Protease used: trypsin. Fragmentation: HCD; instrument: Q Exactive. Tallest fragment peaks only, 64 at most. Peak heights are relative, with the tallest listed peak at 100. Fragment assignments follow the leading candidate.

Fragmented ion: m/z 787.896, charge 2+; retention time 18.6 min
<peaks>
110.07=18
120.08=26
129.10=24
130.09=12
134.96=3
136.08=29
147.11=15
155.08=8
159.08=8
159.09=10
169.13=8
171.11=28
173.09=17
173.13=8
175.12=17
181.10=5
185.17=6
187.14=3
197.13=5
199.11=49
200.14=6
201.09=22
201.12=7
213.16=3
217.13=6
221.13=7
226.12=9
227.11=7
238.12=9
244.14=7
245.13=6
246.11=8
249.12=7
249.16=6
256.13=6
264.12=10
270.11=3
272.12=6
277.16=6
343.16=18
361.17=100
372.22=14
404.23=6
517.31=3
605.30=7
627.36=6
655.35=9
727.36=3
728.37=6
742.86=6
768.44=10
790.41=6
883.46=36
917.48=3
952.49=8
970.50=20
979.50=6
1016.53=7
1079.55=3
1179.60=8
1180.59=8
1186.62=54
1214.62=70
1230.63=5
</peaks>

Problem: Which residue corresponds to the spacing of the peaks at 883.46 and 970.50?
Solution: The peaks are 87.04 apart, matching serine (S) with residue mass 87.03.

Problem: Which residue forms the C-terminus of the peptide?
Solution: The residue is serine (S).

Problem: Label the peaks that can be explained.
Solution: y4 (361.17), b11 (1214.62), a11 (1186.62), b8 (883.46), immonium F (120.08), b9 (970.50), y4-H2O (343.16), y3 (264.12), b7 (768.44), b6 (655.35), int(PTG-H2O) (238.12), y3-H2O (246.11), b9-H2O (952.49), b2-NH3 (227.11), y6 (605.30), b2 (244.14), int(PTG) (256.13), a6 (627.36)

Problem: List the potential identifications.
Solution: {"SRPSQVLDSPFPTGS": 0.99}

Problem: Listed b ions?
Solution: b2, b6, b7, b8, b9 and b11.

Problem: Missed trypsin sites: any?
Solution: Zero missed sites.

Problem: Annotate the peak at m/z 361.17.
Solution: m/z 361.17: y4, the last 4 residues (PTGS), charge 1+.